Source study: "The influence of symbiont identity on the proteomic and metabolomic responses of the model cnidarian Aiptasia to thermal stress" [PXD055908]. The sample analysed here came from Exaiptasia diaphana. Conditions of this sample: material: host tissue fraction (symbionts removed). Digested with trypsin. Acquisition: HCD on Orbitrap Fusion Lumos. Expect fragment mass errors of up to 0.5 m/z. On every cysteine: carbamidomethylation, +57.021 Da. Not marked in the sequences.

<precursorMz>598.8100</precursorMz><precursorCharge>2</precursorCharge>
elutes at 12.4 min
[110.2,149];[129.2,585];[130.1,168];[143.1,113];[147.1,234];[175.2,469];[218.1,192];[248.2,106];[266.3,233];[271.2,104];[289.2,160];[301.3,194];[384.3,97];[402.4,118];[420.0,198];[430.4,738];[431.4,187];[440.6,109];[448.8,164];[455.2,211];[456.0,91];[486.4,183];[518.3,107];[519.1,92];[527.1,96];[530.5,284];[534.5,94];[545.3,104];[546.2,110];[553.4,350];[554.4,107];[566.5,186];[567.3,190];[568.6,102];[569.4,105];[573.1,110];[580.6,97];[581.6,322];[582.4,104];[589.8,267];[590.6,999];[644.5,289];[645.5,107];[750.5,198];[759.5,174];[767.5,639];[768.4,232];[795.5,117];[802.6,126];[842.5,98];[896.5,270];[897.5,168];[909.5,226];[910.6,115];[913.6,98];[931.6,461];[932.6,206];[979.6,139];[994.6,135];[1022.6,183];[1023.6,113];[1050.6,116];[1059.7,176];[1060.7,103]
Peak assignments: {"y1": 175.2, "y4": 430.4, "y5": 545.3, "y6": 644.5, "y7": 759.5, "y8": 896.5, "y8^2": 448.8, "b3": 301.3, "b5": 553.4, "b7": 767.5, "b9": 909.5, "b10": 1022.6, "y2-17": 271.2, "b7-17": 750.5, "a10": 994.6, "prec-18^2": 589.8, "imm H": 110.2, "y4 M+1": 431.4, "b5 M+1": 554.4, "y6 M+1": 645.5, "b7 M+1": 768.4, "y8 M+1": 897.5, "b9 M+1": 910.6, "b10 M+1": 1023.6}
Top candidate: GSRHDVDAALR (99%)
PTMs: none
Formula: C48H81N19O17
Mass error: -0.3 ppm
Share of listed intensity explained: 43%
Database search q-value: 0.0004
Source protein: Uncharacterized protein (A0A913YK56)
Organism: Exaiptasia diaphana
Precursor neutral mass: 1195.605 Da
Residues whose order the peaks leave open: G1-R3